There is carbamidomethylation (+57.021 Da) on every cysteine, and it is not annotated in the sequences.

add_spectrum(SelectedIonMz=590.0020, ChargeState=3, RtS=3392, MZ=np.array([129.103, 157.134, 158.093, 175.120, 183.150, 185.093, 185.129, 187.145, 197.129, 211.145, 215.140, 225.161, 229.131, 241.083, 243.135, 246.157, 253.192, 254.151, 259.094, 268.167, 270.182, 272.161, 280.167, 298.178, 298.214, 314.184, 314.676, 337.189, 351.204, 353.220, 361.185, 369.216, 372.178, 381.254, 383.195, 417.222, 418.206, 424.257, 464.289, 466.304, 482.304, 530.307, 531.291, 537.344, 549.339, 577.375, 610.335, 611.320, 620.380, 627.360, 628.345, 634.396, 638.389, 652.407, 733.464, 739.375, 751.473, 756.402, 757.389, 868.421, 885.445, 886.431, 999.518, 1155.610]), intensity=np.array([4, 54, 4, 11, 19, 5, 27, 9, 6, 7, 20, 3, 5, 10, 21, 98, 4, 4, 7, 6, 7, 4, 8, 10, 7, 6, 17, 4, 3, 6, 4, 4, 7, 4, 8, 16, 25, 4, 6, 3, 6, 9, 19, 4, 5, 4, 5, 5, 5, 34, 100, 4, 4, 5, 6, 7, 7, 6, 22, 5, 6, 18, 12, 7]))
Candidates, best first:
1. AILTTIGVLEEPLGN(+0.98)AR: 99%
Modified residues: deamidation on N15
Elemental formula: C78H134N20O26
Mass error: +3.6 ppm
Matched intensity: 77%
Source protein: Serine/threonine-protein phosphatase 6 regulatory subunit 2 (PPP6R2, O75170)
Location: 327-343
Annotation: y6 628.345, y2 246.157, a2 157.134, b2 185.129, y4 418.206, y7 757.389, int. LE 243.135, int. LT 215.140, y5 531.291, int. PL-CO 183.150, y8 886.431, y6^2 314.676, y9 999.518, y1 175.120, int. EE-H2O 241.083, int. LT-CO 187.145, int. PLGN(+0.98) 383.195, y7-H2O 739.375, int. EE 259.094, y11 1155.610, int. IGV 270.182, int. PL 211.145, b3 298.214, b8-H2O 751.473, int. LEE 372.178, b5-H2O 482.304, int. LT-H2O 197.129, int. PLG 268.167, y6-NH3 611.320, y8-H2O 868.421, y2-NH3 229.131, b7-H2O 652.407, int. TIG 272.161, b4-H2O 381.254, y1-NH3 158.093, int. TIG-H2O 254.151, y3 361.185

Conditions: Sample species: Homo sapiens. Proteins were digested with trypsin. Fragmentation mode: HCD.